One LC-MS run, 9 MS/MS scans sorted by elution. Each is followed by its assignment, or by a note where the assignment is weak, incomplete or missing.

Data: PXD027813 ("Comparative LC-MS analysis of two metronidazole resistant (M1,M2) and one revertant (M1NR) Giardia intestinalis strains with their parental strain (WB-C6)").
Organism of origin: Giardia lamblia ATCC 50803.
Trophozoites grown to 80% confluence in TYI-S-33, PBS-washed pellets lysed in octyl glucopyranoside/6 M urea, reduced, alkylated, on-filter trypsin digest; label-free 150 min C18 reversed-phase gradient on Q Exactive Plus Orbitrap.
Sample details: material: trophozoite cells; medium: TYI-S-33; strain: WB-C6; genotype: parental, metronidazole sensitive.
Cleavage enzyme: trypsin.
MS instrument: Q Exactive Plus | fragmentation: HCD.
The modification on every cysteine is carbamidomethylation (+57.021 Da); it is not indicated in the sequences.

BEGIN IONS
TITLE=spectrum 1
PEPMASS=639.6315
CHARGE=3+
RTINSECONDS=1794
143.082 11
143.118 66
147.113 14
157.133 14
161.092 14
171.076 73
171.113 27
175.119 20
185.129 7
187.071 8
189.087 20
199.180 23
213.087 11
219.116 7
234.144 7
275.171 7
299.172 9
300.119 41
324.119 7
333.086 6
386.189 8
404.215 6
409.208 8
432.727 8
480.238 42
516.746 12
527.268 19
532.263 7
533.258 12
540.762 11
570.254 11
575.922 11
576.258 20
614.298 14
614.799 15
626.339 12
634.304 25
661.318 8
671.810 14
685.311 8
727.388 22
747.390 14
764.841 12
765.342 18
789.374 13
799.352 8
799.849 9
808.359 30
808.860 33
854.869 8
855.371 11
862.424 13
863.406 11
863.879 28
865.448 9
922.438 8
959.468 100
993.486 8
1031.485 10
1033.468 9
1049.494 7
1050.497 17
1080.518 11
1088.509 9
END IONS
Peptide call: AVQSGEDFSEHTVNTHR via the M+3 peak
Match confidence: near certain
Theoretical neutral mass: 1912.8664 Da
Bond coverage: 12 of 16
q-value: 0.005
Protein's organism: Giardia intestinalis
Order not fixed by the main ion series: A1-V2, G5-E6, N14-H16
Annotated peaks: 175.119 -> y_1; 527.268 -> y_4; 626.339 -> y_5; 727.388 -> y_6; 432.727 -> y_7^2; 993.486 -> y_8; 1080.518 -> y_9; 540.762 -> y_9^2; 614.298 -> y_10^2; 671.810 -> y_11^2; 764.841 -> y_13^2; 808.359 -> y_14^2; 171.113 -> b_2; 299.172 -> b_3; 799.352 -> y_14-H2O^2; 799.849 -> y_14-NH3^2; 863.879 -> y_15-NH3^2; 685.311 -> b_13-H2O^2; 143.118 -> a_2; 614.799 -> y_10^2 isotope; 765.342 -> y_13^2 isotope; 808.860 -> y_14^2 isotope

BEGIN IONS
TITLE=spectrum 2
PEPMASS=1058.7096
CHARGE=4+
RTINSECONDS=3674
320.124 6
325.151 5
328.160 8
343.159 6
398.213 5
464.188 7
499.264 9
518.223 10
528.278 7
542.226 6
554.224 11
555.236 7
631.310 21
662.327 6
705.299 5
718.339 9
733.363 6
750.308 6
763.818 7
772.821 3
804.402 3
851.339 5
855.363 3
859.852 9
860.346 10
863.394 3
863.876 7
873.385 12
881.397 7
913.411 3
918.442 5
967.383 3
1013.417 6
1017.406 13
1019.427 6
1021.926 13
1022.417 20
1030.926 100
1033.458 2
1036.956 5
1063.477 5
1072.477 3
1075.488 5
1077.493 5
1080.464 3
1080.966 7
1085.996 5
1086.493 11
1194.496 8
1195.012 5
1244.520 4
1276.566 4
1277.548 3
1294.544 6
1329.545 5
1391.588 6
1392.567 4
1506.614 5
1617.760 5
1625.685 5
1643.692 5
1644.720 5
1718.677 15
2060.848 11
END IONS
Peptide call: YAFGDPHNDPSQGGTVTVNNVPGSTPDDDNEDNAAYTNHK via the M+1 peak
Match confidence: very likely
Theoretical neutral mass: 4229.8071 Da
Bond coverage: 19 of 39
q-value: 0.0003
Protein's organism: Giardia intestinalis
Order not fixed by the main ion series: Y1-D5, P6-D9, P10-Q12, G13-T15, T17-V18, P22-T25, P26-D27, N30-E31, N38-K40
Annotated peaks: 398.213 -> y_3; 499.264 -> y_4; 662.327 -> y_5; 733.363 -> y_6; 804.402 -> y_7; 918.442 -> y_8; 1033.458 -> y_9; 1276.566 -> y_11; 1391.588 -> y_12; 1506.614 -> y_13; 1718.677 -> y_15; 859.852 -> y_15^2; 2060.848 -> y_19; 1030.926 -> y_19^2; 1080.464 -> y_20^2; 1194.496 -> y_22^2; 1294.544 -> y_24^2; 554.224 -> b_5; 1017.406 -> b_9; 1329.545 -> b_12; 772.821 -> b_15^2; 1643.692 -> b_16; 1085.996 -> b_21^2; 851.339 -> y_15-NH3^2; 1021.926 -> y_19-H2O^2; 1022.417 -> y_19-NH3^2; 763.818 -> b_15-H2O^2; 1625.685 -> b_16-H2O; 863.876 -> b_17-H2O^2; 913.411 -> b_18-H2O^2; 1077.493 -> b_21-NH3^2; 320.124 -> int(FGD); 328.160 -> int(VNN); 343.159 -> int(PGST); 464.188 -> int(DPHN); 860.346 -> y_15^2 isotope; 1080.966 -> y_20^2 isotope; 1086.493 -> b_21^2 isotope

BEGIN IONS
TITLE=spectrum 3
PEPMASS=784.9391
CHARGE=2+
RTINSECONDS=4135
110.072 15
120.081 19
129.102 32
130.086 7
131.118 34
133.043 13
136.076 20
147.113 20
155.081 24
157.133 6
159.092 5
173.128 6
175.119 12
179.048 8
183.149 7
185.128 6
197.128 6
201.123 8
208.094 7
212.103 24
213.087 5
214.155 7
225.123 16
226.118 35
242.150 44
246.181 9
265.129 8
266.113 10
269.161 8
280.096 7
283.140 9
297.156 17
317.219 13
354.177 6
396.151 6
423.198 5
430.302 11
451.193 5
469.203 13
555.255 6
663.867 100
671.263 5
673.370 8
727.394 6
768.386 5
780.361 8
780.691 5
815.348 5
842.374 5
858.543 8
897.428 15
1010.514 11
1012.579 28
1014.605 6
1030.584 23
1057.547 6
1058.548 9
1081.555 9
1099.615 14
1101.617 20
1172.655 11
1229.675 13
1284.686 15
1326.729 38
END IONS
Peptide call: LQPGAAGDSDLIIAVK via the M+1 peak
Match confidence: near certain
Theoretical neutral mass: 1566.8617 Da
Bond coverage: 9 of 15
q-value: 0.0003
Protein's organism: Giardia intestinalis
Order not fixed by the main ion series: L1-Q2, G7-I12
Annotated peaks: 147.113 -> y_1; 246.181 -> y_2; 317.219 -> y_3; 430.302 -> y_4; 1030.584 -> y_10; 1101.617 -> y_11; 1172.655 -> y_12; 1229.675 -> y_13; 1326.729 -> y_14; 663.867 -> y_14^2; 242.150 -> b_2; 129.102 -> y_1-H2O; 130.086 -> y_1-NH3; 1012.579 -> y_10-H2O; 225.123 -> b_2-NH3; 780.361 -> b_9-NH3; 214.155 -> a_2; 155.081 -> int(PG); 157.133 -> int(IA-CO); 185.128 -> int(IA); 226.118 -> int(QP); 283.140 -> int(QPG); 297.156 -> int(PGAA); 354.177 -> int(QPGA); 469.203 -> int(PGAAGD)

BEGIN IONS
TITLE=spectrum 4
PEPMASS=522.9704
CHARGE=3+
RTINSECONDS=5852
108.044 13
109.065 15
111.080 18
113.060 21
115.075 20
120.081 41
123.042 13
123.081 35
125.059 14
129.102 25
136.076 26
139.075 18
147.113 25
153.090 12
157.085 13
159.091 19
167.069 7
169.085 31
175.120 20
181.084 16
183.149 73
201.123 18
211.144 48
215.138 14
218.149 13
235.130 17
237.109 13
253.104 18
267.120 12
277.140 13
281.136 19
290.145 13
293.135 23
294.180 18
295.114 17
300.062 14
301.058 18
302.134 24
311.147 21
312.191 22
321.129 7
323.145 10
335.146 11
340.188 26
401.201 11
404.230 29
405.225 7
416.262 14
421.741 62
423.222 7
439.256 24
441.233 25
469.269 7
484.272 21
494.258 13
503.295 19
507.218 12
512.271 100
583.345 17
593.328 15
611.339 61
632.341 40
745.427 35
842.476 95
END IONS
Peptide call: PITEAVIPLEVWAK via the M+1 peak
Match confidence: near certain
Theoretical neutral mass: 1564.8865 Da
Bond coverage: 12 of 13
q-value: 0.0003
Protein's organism: Giardia intestinalis
Order not fixed by the main ion series: P1-I2
Annotated peaks: 147.113 -> y_1; 218.149 -> y_2; 404.230 -> y_3; 503.295 -> y_4; 632.341 -> y_5; 745.427 -> y_6; 842.476 -> y_7; 421.741 -> y_7^2; 211.144 -> b_2; 312.191 -> b_3; 441.233 -> b_4; 512.271 -> b_5; 611.339 -> b_6; 129.102 -> y_1-H2O; 201.123 -> y_2-NH3; 294.180 -> b_3-H2O; 423.222 -> b_4-H2O; 494.258 -> b_5-H2O; 593.328 -> b_6-H2O; 183.149 -> a_2; 484.272 -> a_5; 583.345 -> a_6; 215.138 -> int(IT); 302.134 -> int(TEA); 340.188 -> int(PLE); 401.201 -> int(TEAV); 439.256 -> int(PLEV); 159.091 -> imm. W

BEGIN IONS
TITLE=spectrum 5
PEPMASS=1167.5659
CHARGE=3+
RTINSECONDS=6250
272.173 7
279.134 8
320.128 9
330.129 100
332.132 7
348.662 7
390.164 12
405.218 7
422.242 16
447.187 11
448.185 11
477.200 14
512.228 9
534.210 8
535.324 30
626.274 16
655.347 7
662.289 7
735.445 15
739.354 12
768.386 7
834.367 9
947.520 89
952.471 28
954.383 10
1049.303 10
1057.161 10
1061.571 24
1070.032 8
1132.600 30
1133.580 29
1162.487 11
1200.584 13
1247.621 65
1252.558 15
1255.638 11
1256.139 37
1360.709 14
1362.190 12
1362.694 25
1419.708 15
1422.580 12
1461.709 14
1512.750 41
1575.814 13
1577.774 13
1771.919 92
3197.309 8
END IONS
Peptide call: DVDFGQDGGVLNGSMHVPVNTIDANPDTVLQFK via the M+1 peak
Match confidence: near certain
Theoretical neutral mass: 3498.6725 Da
Bond coverage: 17 of 32
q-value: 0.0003
Protein's organism: Giardia intestinalis
Order not fixed by the main ion series: D1-D3, G8-V10, L11-S14, M15-V17, P18-V19, N20-T21, P26-D27, T28-V29, Q31-K33
Annotated peaks: 422.242 -> y_3; 535.324 -> y_4; 735.445 -> y_6; 947.520 -> y_8; 1061.571 -> y_9; 1132.600 -> y_10; 1247.621 -> y_11; 1360.709 -> y_12; 1575.814 -> y_14; 1771.919 -> y_16; 1070.032 -> y_19^2; 1255.638 -> y_23^2; 1362.190 -> y_26^2; 1419.708 -> y_27^2; 330.129 -> b_3; 477.200 -> b_4; 534.210 -> b_5; 662.289 -> b_6; 405.218 -> y_3-NH3; 1133.580 -> y_21-NH3^2; 448.185 -> int(DFGQ); 1256.139 -> y_23^2 isotope; 1362.694 -> y_26^2 isotope

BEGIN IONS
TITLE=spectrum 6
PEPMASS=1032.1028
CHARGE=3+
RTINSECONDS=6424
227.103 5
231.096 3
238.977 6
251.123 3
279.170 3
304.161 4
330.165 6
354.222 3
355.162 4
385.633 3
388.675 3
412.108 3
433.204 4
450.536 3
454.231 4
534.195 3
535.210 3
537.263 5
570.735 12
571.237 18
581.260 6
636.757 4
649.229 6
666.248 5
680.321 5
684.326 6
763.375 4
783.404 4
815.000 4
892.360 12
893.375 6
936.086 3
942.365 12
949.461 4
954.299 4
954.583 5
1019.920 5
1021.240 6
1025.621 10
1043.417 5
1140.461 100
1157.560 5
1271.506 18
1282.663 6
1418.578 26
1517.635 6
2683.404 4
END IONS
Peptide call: MFDNSAPEPAGEVTEVFMPTFCSDEER via the M+2 peak
Match confidence: very likely
Theoretical neutral mass: 3091.2885 Da
Bond coverage: 10 of 26
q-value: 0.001
Protein's organism: Giardia intestinalis
Order not fixed by the main ion series: M1-A6, P7-E8, P9-E15, F21-D24, E26-R27
Annotated peaks: 304.161 -> y_2; 433.204 -> y_3; 942.365 -> y_7; 1043.417 -> y_8; 1140.461 -> y_9; 570.735 -> y_9^2; 1271.506 -> y_10; 1418.578 -> y_11; 1517.635 -> y_12; 666.248 -> b_6; 892.360 -> b_8; 649.229 -> b_6-NH3; 251.123 -> a_2; 227.103 -> int(PE); 231.096 -> int(TE); 330.165 -> int(EVT); 355.162 -> int(EPAG); 454.231 -> int(PAGEV); 581.260 -> int(PEPAGE); 571.237 -> y_9^2 isotope

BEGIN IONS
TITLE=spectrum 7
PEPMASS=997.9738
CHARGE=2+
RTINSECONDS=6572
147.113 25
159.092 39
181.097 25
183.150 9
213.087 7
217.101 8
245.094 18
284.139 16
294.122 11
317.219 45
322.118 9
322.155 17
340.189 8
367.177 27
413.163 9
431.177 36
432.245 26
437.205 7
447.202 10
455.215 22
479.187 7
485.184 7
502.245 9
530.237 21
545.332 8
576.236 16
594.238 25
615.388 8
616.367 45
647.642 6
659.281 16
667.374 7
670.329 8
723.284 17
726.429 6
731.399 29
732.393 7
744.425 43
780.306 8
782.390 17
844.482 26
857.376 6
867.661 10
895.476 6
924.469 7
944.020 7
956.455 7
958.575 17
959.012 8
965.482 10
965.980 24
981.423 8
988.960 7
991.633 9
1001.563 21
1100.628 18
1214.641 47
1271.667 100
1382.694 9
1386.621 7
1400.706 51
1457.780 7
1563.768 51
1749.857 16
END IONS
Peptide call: M(ox)PWYEGPCLIDAIDGLK via the M+1 peak
Match confidence: near certain
Theoretical neutral mass: 1992.9325 Da
Bond coverage: 12 of 16
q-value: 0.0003
Order not fixed by the main ion series: M1-P2, P7-L9, G15-L16
Annotated peaks: 147.113 -> y_1; 317.219 -> y_3; 432.245 -> y_4; 545.332 -> y_5; 616.367 -> y_6; 731.399 -> y_7; 844.482 -> y_8; 1214.641 -> y_11; 1271.667 -> y_12; 1400.706 -> y_13; 1563.768 -> y_14; 782.390 -> y_14^2; 1749.857 -> y_15; 245.094 -> b_2; 431.177 -> b_3; 594.238 -> b_4; 723.284 -> b_5; 780.306 -> b_6; 1382.694 -> y_13-H2O; 181.097 -> b_2-CH4SO; 367.177 -> b_3-CH4SO; 413.163 -> b_3-H2O; 530.237 -> b_4-CH4SO; 576.236 -> b_4-H2O; 659.281 -> b_5-CH4SO; 217.101 -> a_2; 965.482 -> precursor-CH4SO^2; 988.960 -> precursor-NH3^2; 284.139 -> int(PW); 447.202 -> int(PWY); 159.092 -> imm. W; 965.980 -> precursor-CH4SO^2 isotope

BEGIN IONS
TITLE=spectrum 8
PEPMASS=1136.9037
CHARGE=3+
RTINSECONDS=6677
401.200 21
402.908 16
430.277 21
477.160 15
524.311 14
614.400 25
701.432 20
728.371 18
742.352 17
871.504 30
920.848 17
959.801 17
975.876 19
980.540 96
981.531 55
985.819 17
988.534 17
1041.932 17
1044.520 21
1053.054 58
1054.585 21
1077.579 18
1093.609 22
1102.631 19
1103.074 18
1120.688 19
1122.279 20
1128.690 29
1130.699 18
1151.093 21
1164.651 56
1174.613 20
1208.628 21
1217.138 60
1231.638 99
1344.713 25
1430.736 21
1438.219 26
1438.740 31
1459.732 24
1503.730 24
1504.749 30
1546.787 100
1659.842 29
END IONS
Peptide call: SLAEMDDTLNNVETNLQNQIAIHNDAIAALR via the M+1 peak
Match confidence: likely
Could also be: SLAEMDDTLN(deam)NVETNLQNQIAIHNDAIAALR (long shot)
The 1 Da shift has two readings: isotope or deamidation.
Protein's organism: Giardia intestinalis
Annotated peaks, assuming the first: 430.277 -> y_4; 614.400 -> y_6; 980.540 -> y_9; 1093.609 -> y_10; 1164.651 -> y_11; 988.534 -> y_18^2; 1053.054 -> y_19^2; 1438.740 -> y_26^2; 401.200 -> b_4; 1151.093 -> y_21-NH3^2

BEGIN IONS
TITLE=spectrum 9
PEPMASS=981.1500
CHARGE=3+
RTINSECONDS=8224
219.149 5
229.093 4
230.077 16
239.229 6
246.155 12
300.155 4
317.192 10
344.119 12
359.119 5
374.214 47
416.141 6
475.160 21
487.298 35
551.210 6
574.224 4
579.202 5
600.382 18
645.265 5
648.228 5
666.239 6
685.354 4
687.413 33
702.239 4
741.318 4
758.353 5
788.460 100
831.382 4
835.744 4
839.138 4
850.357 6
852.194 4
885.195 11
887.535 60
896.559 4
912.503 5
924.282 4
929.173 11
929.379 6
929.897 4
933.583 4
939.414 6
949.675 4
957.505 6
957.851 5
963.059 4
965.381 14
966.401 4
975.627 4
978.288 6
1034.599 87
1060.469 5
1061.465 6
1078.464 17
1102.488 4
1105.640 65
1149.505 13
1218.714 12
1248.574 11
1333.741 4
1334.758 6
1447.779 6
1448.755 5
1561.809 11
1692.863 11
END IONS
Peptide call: NDEGYSALDIAVMNNDLAFVTSLIGAAR via the M+1 peak
Match confidence: near certain
Theoretical neutral mass: 2939.4335 Da
Bond coverage: 23 of 27
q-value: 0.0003
Protein's organism: Giardia intestinalis
Order not fixed by the main ion series: N1-D2, A7-L8, M13-N14, A27-R28
Annotated peaks: 246.155 -> y_2; 317.192 -> y_3; 374.214 -> y_4; 487.298 -> y_5; 600.382 -> y_6; 687.413 -> y_7; 788.460 -> y_8; 887.535 -> y_9; 1034.599 -> y_10; 1105.640 -> y_11; 1218.714 -> y_12; 1333.741 -> y_13; 1447.779 -> y_14; 1692.863 -> y_16; 230.077 -> b_2; 359.119 -> b_3; 416.141 -> b_4; 579.202 -> b_5; 666.239 -> b_6; 850.357 -> b_8; 965.381 -> b_9; 1078.464 -> b_10; 1149.505 -> b_11; 1248.574 -> b_12; 648.228 -> b_6-H2O; 551.210 -> a_5; 229.093 -> int(NN); 300.155 -> int(ALD); 344.119 -> int(NND); 475.160 -> int(MNND)